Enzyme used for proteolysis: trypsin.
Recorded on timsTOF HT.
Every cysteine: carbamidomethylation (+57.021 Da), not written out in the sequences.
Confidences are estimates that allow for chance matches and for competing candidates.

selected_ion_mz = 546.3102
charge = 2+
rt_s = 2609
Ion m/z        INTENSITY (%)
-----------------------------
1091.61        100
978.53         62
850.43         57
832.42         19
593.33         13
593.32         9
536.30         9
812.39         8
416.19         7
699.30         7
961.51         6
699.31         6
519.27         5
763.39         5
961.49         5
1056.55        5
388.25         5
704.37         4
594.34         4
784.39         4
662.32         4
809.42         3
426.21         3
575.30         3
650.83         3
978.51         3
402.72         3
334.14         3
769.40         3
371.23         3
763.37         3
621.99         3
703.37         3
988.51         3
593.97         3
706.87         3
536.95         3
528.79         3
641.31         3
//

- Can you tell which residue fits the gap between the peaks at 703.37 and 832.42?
  Observed 129.05, residue mass 129.04, matched to glutamate (E).

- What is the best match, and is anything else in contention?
  LKEQGFELK 99%

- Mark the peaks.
  prec+ = 1091.61; y_8+ = 978.53; y_7+ = 850.43; b_7+ = 832.42; y_5+ = 593.33; y_4+ = 536.30; y_4-NH3+ = 519.27; y_8-NH3+ = 961.49; y_6-NH3+ = 704.37; b_3+ = 371.23; b_6+ = 703.37

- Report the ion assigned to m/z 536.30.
  The identity of the m/z 536.30 peak is y_4+: the last 4 residues (FELK), charge 1+.

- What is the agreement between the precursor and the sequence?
  That is an error of +3.3 ppm, since the calculated m/z is 546.3084.

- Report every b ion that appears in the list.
  b3, b6 and b7.